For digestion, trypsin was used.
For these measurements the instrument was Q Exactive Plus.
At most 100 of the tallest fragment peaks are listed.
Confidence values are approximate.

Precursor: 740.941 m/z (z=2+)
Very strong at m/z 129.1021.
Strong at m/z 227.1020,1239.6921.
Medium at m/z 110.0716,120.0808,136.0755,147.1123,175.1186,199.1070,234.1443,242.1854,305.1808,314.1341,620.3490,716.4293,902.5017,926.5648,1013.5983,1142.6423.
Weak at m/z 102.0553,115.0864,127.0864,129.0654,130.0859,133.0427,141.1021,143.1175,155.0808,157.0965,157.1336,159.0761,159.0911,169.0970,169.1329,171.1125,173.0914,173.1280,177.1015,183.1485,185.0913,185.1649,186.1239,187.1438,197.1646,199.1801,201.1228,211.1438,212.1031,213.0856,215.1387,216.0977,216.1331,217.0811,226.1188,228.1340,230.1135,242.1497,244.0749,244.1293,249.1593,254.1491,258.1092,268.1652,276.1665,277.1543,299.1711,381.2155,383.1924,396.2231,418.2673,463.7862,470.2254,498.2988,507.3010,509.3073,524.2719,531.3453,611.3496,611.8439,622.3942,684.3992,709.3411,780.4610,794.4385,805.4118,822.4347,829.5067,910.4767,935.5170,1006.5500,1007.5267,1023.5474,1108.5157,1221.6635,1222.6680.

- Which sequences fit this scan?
  IKPESPLGQLLASK (prob. 99%)

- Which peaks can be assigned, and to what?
  y1-H2O	129.1021
y12	1239.6921
y10	1013.5983
y9	926.5648
y12²⁺	620.3490
PES internal	314.1341
y2	234.1443
y1	147.1123
y7	716.4293
b2	242.1854
y3	305.1808
y11	1142.6423
y13²⁺	684.3992
y1-NH3	130.0859
y10²⁺	507.3010
y12-H2O²⁺	611.3496
y10-H2O²⁺	498.2988
y9²⁺	463.7862
y4	418.2673
immonium E	102.0553
PLGQ internal	396.2231
PLG internal	268.1652
PLGQLL internal	622.3942
y5	531.3453
y8	829.5067
y12-NH3	1222.6680
PLGQL internal	509.3073
LGQ internal	299.1711
PESPL internal	524.2719
y2-H2O	216.1331

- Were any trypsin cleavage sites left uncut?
  It has none.

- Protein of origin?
  Demethylmenaquinone methyltransferase (PTTT1_LOCUS46377, A0A8J9T519), residues 252 to 265; it is shared, with other genes numbering 1.

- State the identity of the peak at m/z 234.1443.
  m/z 234.1443 is due to y2, that is, the last 2 residues (SK), charge 1+.